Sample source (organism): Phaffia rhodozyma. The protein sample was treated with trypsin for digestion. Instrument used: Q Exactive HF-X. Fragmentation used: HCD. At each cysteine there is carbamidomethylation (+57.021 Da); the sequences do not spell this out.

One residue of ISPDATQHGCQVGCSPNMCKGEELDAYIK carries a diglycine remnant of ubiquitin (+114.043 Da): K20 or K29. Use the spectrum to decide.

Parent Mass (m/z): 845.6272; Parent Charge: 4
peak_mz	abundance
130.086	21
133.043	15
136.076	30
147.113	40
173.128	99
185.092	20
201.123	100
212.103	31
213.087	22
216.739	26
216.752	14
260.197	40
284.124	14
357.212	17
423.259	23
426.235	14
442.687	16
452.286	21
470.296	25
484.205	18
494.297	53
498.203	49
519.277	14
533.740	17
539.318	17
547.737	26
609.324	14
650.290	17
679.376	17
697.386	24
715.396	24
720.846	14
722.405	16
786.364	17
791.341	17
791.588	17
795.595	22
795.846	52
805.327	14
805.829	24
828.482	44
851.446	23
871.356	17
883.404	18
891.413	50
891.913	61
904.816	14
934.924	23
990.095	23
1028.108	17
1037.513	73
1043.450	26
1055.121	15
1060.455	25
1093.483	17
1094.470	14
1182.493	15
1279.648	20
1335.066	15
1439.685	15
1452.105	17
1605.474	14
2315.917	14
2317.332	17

ISPDATQHGCQVGCSPNMCK[GG]GEELDAYIK, modified at K20. On the basis of y2 at 260.197, y4 at 494.297 and y9 at 1037.513, the site that fits is K20, not K29.

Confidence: very strong
Explained peaks: y1-NH3 (130.086), imm C(cam) (133.043), imm Y (136.076), y1 (147.113), a2 (173.128), SP internal (185.092), b2 (201.123), PN internal (212.103), PD internal (213.087), y2 (260.197), PDA internal (284.124), y3 (423.259), y7++ (426.235), y4 (494.297), y5 (609.324), PDATQH internal (650.290), y6 (722.405), y27++++ (795.595), y27++++ isotope (795.846), y7 (851.446), y14++ (891.413), y14++ isotope (891.913), y15++ (934.924), y26+++ (1028.108), y9 (1037.513), y17++ (1043.450), y27+++ (1060.455), y10 (1279.648), y11 (1439.685)